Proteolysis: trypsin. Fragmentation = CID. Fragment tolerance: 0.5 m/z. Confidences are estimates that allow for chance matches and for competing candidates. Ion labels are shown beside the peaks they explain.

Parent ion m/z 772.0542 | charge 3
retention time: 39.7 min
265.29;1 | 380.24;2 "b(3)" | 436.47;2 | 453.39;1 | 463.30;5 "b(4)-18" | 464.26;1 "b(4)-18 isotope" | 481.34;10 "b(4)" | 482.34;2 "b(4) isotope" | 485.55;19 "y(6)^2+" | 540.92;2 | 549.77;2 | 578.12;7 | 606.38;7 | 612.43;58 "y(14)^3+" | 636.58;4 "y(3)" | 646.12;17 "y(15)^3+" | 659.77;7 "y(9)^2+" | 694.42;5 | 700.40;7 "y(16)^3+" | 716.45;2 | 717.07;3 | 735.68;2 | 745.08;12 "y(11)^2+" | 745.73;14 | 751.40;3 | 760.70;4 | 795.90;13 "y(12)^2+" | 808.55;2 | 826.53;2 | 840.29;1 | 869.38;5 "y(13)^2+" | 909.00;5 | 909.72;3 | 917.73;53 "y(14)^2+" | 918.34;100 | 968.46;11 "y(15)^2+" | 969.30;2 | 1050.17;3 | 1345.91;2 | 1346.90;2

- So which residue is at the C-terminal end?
  Residue: lysine (K).

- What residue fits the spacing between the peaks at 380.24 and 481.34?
  The match is threonine (T): gap 101.10, residue mass 101.05.

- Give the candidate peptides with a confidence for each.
  TDYTPFTGNYGQPHVGQK(+304.21)
Conf.: 0.99

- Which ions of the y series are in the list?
  y3, y6, y9, y11, y12, y13, y14, y15 and y16.

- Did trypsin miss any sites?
  No, none.

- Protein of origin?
  Transcription regulator protein BACH2 (BACH2, Q9BYV9), residues 383 to 400.